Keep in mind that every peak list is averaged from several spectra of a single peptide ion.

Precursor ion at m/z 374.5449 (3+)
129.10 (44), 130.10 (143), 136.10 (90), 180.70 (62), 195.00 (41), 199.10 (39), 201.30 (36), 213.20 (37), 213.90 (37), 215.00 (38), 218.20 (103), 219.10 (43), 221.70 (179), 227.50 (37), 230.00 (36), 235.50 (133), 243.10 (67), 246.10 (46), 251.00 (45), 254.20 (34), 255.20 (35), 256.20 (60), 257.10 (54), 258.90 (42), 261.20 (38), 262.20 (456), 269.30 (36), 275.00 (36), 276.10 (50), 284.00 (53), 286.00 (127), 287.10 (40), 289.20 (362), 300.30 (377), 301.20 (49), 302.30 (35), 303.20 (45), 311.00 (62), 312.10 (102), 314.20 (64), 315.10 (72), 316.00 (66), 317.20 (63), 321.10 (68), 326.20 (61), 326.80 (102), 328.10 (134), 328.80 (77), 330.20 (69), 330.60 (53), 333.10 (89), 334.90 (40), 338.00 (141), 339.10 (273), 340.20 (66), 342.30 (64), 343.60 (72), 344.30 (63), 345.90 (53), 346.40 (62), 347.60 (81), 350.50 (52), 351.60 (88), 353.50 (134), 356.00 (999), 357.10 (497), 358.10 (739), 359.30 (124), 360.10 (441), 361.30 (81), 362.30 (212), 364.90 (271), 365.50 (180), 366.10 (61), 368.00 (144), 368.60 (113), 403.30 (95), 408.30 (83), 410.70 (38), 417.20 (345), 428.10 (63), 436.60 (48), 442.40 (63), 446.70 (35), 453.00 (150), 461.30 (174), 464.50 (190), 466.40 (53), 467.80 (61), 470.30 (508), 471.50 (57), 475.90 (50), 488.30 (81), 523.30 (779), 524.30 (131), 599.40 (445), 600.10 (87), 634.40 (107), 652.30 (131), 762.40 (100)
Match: KDLLEYAAAK [near certain, 99%]
PTMs: none; Theoretical neutral mass: 1120.6128 Da; Protein match: Argininosuccinate synthase (arg12, O94354); Location: 159-168; Organism: Schizosaccharomyces pombe
Peaks accounted for:
523.30,y5
470.30,b4
262.20,y5^2
599.40,b5
360.10,y4
300.30,b5^2
289.20,y3
417.20,b7^2
453.00,b8^2
130.10,y1-NH3
524.30,y5 iso1
652.30,y6
368.60,precursor-H2O^3
218.20,y2
326.80,y6^2
762.40,b6
136.10,immonium Y
408.30,b7-H2O^2
488.30,b9^2 or y9-H2O^2
361.30,y4 iso1

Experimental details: The sample derives from Schizosaccharomyces pombe. Fragmentation was done with CID. The fragment scans are low resolution (about ±0.5 m/z).